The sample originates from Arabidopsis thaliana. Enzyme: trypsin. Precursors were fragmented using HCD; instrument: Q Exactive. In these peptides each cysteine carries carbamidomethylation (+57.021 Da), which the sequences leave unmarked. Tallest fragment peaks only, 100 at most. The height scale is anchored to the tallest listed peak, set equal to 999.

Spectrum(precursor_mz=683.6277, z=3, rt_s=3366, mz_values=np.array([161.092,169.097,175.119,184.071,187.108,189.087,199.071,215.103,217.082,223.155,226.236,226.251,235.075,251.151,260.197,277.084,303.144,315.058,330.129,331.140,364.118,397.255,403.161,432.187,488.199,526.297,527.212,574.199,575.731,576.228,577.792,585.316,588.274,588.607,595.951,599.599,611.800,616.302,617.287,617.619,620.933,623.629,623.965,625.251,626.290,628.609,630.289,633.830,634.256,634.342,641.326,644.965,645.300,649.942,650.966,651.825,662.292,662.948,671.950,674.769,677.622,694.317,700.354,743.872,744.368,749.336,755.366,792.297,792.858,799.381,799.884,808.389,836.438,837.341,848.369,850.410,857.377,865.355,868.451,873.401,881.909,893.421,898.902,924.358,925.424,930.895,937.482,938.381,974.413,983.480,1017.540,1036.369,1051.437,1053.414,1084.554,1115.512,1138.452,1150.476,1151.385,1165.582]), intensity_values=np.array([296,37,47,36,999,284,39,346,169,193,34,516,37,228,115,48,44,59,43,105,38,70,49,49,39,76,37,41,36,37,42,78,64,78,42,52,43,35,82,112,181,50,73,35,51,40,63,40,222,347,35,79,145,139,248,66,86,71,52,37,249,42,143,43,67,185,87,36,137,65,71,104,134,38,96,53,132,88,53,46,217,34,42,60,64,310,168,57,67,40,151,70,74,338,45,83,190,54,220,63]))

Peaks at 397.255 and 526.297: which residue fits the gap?
For a gap of 129.042, the match is glutamate (E), with residue mass 129.043.

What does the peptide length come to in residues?
Residue count: 17.

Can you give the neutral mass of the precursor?
In daltons, 2047.861, from (m/z − 1.00728) × 3.

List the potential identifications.
TSM[+15.9949]ESPHLS[+79.9663]DLNDEHIK (almost certain)

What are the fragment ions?
161.092 → a2
189.087 → b2
260.197 → y2
364.118 → internal SM[+15.9949]E
397.255 → y3
488.199 → b5-CH4SO
526.297 → y4
620.933 → y15 3+
641.326 → y5
649.942 → y16 3+
650.966 → p-H3PO4 3+
651.825 → y11-H3PO4 2+
662.292 → p-CH4SO 3+
677.622 → p-H2O 3+
700.354 → y12-H3PO4 2+
743.872 → y13-H3PO4 2+
744.368 → y13-H3PO4 2+ isotope
749.336 → y12 2+
755.366 → y6
792.858 → y13 2+
808.389 → y14-H3PO4 2+
848.369 → y14-H2O 2+
857.377 → y14 2+
868.451 → y7
881.909 → y15-H3PO4 2+
898.902 → y15-CH4SO 2+
925.424 → y16-H3PO4 2+
930.895 → y15 2+
974.413 → y16 2+
983.480 → y8
1150.476 → y9
1165.582 → y10-H3PO4